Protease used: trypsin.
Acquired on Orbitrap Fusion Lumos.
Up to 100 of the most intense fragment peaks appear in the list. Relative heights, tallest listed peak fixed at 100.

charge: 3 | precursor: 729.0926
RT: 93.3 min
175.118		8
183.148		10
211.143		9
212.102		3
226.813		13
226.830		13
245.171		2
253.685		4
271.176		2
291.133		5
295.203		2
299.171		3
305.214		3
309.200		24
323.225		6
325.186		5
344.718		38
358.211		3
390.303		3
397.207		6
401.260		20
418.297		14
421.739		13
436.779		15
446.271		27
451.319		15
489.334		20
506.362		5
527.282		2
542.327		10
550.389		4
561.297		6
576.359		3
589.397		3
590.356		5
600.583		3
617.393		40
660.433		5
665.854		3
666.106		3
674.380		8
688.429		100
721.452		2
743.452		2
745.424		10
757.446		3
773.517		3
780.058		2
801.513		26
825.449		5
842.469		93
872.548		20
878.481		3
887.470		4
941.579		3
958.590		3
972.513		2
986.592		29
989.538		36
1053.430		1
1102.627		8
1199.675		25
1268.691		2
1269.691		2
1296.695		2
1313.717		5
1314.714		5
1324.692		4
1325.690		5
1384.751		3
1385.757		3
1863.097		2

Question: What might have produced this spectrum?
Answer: [+304.2071]-LAQALANPLFPALDSALR
Confidence in the match: confident, 99%
Alternative assignments: none found

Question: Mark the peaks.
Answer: {"688.43": "b4", "842.47": "y8", "617.39": "b3", "989.54": "y9", "986.59": "b7", "446.27": "y4", "801.51": "b5", "1199.68": "y11", "489.33": "b2", "872.55": "b6", "418.30": "b1", "421.74": "y8++", "745.42": "y7", "183.15": "internal PL-CO", "211.14": "internal PL", "1102.63": "y10", "175.12": "y1", "674.38": "y6", "397.21": "internal PALD", "561.30": "y5", "325.19": "internal NPL", "1314.71": "y12 isotope", "1313.72": "y12", "825.45": "y8-NH3", "660.43": "a4", "299.17": "internal LAN", "212.10": "internal NP", "358.21": "internal PLF", "1385.76": "y13 isotope", "1384.75": "y13", "305.21": "whole tag", "390.30": "a1", "773.52": "a5", "589.40": "a3", "1296.70": "y12-NH3", "972.51": "y9-NH3", "271.18": "y2-NH3"}

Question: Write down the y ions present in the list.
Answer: y1, y4, y5, y6, y7, y8, y9, y10, y11, y12 and y13.

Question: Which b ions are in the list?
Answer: b1, b2, b3, b4, b5, b6 and b7.

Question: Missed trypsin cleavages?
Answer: The peptide contains none.

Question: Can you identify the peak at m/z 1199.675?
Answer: That's y11 at m/z 1199.675, in other words the last 11 residues (PLFPALDSALR), charge 1+.